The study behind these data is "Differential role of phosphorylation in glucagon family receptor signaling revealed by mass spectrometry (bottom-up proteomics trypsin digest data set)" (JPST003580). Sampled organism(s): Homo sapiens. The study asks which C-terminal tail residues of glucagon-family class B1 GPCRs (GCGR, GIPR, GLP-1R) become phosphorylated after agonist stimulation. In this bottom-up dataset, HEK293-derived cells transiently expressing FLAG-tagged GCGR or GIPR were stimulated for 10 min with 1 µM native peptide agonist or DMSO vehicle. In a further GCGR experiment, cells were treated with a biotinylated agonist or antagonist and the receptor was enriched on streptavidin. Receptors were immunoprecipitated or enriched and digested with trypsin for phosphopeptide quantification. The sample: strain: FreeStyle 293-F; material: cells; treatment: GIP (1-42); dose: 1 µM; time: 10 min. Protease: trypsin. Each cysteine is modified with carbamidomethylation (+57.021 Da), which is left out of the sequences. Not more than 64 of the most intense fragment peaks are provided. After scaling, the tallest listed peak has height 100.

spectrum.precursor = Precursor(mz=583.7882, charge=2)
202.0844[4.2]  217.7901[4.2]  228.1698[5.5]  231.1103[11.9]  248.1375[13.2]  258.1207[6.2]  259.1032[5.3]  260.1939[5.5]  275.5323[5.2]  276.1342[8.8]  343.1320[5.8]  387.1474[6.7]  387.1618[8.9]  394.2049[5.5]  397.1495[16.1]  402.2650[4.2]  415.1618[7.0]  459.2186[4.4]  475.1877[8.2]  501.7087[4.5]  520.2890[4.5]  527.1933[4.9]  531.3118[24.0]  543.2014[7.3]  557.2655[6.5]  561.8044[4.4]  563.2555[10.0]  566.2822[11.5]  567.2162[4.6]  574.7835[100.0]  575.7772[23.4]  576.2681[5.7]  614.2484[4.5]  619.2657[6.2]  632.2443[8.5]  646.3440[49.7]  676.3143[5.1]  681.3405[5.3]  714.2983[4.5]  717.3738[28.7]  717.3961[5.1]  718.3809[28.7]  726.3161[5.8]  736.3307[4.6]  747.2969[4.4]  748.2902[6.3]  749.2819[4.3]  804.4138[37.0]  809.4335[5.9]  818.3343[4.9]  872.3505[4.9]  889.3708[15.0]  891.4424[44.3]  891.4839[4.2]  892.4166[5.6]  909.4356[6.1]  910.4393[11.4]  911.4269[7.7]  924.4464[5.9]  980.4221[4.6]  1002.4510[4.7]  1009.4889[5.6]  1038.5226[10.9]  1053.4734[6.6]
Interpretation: QFSSADEAALK (confident, 99%)
PTMs: none
Chemical formula: C50H79N13O19
Monoisotopic mass: 1165.5615 Da
Matched intensity: 53%
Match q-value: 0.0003
Source protein: Methylcrotonoyl-CoA carboxylase beta chain, mitochondrial (MCCC2, Q9HCC0)
Precursor neutral mass: 1165.562 Da
Stretches of unproven order: L10-K11
Peak annotations:
574.7835 precursor-H2O++
646.3440 y6
891.4424 y9
804.4138 y8
717.3738 y7
531.3118 y5
889.3708 b9-H2O
248.1375 a2
1038.5226 y10
276.1342 b2
748.2902 b7-NH3
258.1207 b2-H2O
260.1939 y2
259.1032 b2-NH3
818.3343 b8-H2O
1002.4510 b10-H2O
747.2969 b7-H2O
402.2650 y4